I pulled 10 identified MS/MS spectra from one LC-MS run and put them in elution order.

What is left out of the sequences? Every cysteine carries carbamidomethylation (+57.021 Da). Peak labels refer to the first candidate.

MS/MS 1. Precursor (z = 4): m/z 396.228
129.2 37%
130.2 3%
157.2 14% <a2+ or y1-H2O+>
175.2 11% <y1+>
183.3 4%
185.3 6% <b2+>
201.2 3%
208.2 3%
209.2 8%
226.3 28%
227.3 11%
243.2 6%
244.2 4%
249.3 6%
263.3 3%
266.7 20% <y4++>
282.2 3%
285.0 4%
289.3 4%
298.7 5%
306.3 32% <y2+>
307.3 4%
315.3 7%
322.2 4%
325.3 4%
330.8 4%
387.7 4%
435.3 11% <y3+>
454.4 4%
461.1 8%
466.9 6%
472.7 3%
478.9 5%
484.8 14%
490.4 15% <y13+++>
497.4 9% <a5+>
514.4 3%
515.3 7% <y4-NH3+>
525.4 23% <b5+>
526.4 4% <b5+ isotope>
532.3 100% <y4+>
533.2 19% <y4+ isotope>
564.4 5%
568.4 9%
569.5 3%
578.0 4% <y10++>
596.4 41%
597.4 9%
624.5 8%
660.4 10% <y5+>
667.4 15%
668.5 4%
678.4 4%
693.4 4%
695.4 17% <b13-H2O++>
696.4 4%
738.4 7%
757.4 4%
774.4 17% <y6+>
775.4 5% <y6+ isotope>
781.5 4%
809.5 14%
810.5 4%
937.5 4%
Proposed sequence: LASRPLAVNKPEMR
Probability correct: 0.98
Share of listed intensity explained: 48% | Backbone bonds with an ion: 10 of 13

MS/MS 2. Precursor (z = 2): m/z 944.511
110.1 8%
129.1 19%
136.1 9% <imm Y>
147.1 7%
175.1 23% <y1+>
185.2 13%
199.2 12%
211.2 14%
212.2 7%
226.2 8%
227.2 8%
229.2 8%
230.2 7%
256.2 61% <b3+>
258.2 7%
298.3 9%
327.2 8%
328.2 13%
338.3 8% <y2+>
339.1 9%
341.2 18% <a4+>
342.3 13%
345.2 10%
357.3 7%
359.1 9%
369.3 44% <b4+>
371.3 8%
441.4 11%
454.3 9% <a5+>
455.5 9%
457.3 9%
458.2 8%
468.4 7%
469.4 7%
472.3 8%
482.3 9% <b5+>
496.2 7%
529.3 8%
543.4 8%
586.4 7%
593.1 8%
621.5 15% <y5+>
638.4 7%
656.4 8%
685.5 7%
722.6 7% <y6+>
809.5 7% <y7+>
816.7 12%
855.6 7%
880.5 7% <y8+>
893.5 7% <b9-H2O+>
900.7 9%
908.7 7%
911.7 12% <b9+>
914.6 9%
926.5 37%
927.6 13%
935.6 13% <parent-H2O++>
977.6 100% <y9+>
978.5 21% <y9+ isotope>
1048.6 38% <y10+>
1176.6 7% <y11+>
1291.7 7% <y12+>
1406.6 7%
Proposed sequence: AAIILDDKAPASTPSVYR
Probability correct: 0.99
Share of listed intensity explained: 50% | Backbone bonds with an ion: 13 of 17

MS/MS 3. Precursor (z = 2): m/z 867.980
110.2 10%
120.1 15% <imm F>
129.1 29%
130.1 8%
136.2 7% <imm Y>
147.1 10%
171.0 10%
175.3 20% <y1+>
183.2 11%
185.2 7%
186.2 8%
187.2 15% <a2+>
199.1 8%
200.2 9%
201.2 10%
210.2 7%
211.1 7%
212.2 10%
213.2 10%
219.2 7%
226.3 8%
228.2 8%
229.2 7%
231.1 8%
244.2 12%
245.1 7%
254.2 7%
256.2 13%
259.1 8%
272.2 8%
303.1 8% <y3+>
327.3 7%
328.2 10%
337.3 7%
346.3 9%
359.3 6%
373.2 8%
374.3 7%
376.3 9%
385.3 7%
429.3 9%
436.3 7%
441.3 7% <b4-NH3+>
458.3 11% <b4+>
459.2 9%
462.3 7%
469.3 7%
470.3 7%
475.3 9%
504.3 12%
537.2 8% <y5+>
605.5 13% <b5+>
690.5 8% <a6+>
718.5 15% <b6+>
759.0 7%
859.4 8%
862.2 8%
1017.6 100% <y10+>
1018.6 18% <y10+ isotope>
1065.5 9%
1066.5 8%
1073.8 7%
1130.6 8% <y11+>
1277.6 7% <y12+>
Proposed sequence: TLKDFIPVQGVYAAGR
Probability correct: 0.90
Share of listed intensity explained: 38% | Backbone bonds with an ion: 6 of 15

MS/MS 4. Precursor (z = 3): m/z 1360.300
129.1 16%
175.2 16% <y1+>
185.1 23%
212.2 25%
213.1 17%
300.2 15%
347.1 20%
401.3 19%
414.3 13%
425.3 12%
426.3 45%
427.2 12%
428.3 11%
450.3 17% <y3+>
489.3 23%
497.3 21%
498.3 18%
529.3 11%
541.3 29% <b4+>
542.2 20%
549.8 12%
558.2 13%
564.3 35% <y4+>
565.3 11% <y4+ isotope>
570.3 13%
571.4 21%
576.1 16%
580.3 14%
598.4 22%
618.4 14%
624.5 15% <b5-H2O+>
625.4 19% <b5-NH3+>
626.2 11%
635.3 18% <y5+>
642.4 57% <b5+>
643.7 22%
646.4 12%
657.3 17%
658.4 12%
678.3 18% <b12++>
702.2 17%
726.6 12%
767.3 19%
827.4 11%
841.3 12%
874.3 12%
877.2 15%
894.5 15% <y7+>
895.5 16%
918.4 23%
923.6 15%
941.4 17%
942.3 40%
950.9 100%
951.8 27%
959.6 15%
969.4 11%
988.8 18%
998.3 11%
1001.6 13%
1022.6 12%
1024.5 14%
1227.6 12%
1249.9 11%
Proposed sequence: KLWLTPSQQTDGINPDVNATPGGYNSVSDEQMANQM[Oxidation]R
Probability correct: 0.90
Share of listed intensity explained: 20% | Backbone bonds with an ion: 8 of 36

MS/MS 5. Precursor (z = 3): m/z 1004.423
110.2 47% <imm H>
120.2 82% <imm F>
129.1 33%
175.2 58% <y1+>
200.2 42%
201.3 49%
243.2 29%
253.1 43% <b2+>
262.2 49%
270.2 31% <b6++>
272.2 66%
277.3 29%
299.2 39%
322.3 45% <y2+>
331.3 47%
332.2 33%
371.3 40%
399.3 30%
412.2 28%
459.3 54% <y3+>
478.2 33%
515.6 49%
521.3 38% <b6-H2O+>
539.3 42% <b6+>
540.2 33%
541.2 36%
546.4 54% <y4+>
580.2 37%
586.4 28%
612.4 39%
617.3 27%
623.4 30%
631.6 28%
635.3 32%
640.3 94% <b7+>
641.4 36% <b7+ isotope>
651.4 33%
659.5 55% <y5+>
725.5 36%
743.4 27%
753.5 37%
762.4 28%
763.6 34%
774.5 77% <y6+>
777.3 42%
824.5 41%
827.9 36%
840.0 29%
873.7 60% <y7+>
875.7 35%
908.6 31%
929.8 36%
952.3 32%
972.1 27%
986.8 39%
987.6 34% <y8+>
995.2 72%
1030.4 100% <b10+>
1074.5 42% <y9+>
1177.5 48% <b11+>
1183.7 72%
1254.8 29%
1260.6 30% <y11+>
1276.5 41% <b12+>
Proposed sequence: HDGSAATCDDFVQAM[Oxidation]EDASNVDLSHFR
Probability correct: 0.99
Share of listed intensity explained: 41% | Backbone bonds with an ion: 16 of 26

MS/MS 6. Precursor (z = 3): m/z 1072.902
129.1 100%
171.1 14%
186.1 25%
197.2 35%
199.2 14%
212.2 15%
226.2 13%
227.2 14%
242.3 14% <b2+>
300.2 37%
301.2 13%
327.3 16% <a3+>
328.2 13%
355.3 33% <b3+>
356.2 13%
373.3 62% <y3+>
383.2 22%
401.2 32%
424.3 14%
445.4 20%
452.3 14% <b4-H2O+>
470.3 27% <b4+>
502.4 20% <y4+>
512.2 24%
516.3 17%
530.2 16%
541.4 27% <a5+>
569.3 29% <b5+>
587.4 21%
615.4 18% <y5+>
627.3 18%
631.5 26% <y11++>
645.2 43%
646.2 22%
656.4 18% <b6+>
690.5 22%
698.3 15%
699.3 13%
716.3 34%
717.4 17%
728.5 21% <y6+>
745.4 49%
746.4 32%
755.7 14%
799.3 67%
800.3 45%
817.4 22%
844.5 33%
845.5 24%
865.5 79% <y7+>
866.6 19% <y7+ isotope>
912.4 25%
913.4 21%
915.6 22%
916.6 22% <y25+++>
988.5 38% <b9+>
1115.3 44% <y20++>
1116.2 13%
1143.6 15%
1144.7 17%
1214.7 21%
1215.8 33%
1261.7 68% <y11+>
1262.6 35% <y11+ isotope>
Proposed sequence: KIIDVSGCDPQTTLLEGKPLADHLLEPTR
Probability correct: 0.90
Share of listed intensity explained: 36% | Backbone bonds with an ion: 12 of 28

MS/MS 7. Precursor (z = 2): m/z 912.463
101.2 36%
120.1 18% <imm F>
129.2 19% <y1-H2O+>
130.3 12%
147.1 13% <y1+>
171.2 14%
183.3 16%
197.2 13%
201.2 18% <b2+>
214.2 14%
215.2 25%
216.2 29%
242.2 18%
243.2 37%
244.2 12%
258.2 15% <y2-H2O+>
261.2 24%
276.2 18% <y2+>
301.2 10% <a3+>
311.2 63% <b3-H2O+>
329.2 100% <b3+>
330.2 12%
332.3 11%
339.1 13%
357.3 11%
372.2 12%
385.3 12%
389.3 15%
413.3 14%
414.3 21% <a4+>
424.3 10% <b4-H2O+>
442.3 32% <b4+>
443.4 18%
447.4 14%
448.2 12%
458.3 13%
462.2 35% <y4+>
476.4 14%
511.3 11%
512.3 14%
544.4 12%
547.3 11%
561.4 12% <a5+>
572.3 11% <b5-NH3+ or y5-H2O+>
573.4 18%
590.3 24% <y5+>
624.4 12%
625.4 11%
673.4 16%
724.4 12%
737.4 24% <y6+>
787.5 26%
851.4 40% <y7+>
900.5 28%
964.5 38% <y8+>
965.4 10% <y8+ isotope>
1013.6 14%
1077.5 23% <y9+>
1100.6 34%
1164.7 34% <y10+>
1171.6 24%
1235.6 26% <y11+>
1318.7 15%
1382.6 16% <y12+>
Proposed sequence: LSQLFASLLNM[Oxidation]QGEEK
Probability correct: 0.99
Share of listed intensity explained: 48% | Backbone bonds with an ion: 13 of 15

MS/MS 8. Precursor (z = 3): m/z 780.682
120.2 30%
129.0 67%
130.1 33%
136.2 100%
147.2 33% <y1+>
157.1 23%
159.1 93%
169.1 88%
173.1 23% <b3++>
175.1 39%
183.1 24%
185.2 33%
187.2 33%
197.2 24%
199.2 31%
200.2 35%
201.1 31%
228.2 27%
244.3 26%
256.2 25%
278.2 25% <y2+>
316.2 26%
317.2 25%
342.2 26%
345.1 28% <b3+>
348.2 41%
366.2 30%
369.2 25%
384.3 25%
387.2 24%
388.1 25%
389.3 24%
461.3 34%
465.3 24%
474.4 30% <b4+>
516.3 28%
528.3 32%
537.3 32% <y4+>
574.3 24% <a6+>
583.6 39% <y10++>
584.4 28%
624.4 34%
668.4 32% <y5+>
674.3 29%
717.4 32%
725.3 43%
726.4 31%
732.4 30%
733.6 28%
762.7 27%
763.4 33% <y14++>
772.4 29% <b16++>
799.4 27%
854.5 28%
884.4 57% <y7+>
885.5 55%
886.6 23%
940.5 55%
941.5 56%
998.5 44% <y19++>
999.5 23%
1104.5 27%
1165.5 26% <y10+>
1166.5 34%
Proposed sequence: SAWEAGVNSDASPALSEMMQMK
Probability correct: 0.90
Share of listed intensity explained: 21% | Backbone bonds with an ion: 10 of 21

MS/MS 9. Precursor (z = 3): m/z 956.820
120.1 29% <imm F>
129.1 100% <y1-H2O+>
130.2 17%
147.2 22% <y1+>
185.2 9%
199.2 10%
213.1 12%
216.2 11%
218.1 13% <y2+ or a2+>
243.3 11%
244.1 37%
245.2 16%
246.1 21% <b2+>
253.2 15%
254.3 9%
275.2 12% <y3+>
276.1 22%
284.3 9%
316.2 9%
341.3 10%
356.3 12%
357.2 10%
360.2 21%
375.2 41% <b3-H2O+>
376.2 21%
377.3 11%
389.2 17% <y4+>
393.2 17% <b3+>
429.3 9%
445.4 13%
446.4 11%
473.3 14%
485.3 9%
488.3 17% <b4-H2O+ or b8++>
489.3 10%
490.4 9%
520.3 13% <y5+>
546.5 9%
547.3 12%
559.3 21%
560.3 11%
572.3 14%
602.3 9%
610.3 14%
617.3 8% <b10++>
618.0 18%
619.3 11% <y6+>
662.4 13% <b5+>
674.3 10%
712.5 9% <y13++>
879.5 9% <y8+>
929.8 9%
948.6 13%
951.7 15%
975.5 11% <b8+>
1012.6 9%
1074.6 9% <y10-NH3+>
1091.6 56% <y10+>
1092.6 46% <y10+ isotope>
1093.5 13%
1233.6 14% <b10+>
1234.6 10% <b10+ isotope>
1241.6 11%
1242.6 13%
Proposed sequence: NMFIRPTDEELVGFKPDFIVMNGAK
Probability correct: 0.99
Share of listed intensity explained: 48% | Backbone bonds with an ion: 13 of 24

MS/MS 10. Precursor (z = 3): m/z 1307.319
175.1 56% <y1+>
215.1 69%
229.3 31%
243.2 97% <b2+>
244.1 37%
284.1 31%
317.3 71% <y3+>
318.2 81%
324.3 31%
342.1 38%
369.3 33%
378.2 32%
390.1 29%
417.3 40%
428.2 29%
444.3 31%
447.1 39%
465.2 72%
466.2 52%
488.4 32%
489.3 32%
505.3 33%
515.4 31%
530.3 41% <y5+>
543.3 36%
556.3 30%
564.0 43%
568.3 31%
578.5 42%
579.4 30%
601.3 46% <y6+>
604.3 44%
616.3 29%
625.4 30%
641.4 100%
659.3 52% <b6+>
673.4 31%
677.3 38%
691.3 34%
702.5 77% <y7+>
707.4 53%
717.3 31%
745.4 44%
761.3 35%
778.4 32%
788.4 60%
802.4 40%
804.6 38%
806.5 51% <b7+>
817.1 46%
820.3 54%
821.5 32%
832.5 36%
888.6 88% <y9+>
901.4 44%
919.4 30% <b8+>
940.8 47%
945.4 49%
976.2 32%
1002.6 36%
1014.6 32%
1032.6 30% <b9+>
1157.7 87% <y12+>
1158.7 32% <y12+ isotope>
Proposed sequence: ELVSDDFILLSGDDASALDFM[Oxidation]QLGGHGVISVTANVAAR
Probability correct: 0.90
Share of listed intensity explained: 27% | Backbone bonds with an ion: 12 of 37

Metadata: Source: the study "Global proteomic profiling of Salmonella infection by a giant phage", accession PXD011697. The sample material stems from Salmonella phage SPN3US. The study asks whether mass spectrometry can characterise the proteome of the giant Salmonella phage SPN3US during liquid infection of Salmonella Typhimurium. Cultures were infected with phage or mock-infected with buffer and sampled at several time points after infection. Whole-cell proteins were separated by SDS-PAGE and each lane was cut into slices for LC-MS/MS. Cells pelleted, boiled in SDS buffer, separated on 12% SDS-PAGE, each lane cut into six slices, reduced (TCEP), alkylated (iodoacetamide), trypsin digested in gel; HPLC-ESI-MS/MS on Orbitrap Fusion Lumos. Sample conditions: material: cells; medium: M9CA medium with glucose. Enzyme used for proteolysis: trypsin. The instrument was Orbitrap Fusion Lumos. The fragment scans are low resolution (about ±0.5 m/z).